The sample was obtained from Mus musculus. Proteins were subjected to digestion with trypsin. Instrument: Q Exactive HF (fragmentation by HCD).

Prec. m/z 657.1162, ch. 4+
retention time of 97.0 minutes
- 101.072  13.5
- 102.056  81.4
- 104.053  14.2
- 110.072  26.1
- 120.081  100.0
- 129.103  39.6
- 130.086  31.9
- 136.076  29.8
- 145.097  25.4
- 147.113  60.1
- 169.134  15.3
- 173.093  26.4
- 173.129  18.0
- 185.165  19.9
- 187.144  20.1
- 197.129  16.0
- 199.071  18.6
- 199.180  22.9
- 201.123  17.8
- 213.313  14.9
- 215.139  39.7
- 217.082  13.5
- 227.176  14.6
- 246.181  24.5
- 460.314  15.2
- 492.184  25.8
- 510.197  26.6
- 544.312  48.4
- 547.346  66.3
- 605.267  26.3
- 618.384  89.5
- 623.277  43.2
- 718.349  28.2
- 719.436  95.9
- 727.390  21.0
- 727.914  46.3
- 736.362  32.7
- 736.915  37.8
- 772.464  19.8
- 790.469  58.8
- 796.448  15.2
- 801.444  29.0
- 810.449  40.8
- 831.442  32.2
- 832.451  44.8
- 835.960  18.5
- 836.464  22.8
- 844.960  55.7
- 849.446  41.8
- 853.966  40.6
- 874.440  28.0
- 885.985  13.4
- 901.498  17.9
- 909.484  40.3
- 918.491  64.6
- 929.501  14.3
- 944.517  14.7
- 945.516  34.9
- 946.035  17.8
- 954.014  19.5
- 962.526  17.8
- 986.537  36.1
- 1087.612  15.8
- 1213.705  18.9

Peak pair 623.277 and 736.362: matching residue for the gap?
Difference 113.085, in line with leucine or isoleucine (L/I) (residue mass 113.084).

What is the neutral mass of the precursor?
That works out to 2624.436 Da: (m/z − 1.00728) × 4.

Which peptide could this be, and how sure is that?
EQDHIIIIPRGLSFSEATASTLVK, confident

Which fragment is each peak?
* 120.08 = Imm-F
* 719.44 = y7
* 618.38 = y6
* 102.06 = a1
* 547.35 = y5
* 918.49 = b16^2
* 147.11 = y1
* 790.47 = y8
* 844.96 = b15-H2O^2
* 727.91 = b13-H2O^2
* 832.45 = y16^2
* 623.28 = b5
* 849.45 = b7
* 810.45 = b14^2
* 853.97 = b15^2
* 909.48 = b16-H2O^2
* 215.14 = int. TL
* 129.10 = y1-H2O
* 736.92 = b13^2
* 736.36 = b6
* 831.44 = b7-H2O
* 130.09 = y1-NH3
* 801.44 = b14-H2O^2
* 718.35 = b6-H2O
* 510.20 = b4
* 173.09 = int. AT
* 605.27 = b5-H2O
* 110.07 = Imm-H
* 492.18 = b4-H2O
* 145.10 = int. AT-CO
* 246.18 = y2
* 199.18 = int. II-CO
* 187.14 = int. TL-CO
* 772.46 = y8-H2O
* 954.01 = b17^2
* 199.07 = int. SE-H2O
* 173.13 = int. LS-CO
* 901.50 = y9-H2O
* 201.12 = int. LS
* 962.53 = b8
* 197.13 = int. TL-H2O
* 460.31 = y4
* 944.52 = b8-H2O
* 227.18 = int. II
* 217.08 = int. SE
* 101.07 = Imm-Q

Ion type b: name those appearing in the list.
b4, b5, b6, b7, b8, b13, b14, b15, b16 and b17.

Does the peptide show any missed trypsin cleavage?
Missed cleavages: 1; C-terminal to R10.

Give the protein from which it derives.
Gamma-adducin (Add3, Q9QYB5), residues 168 to 191.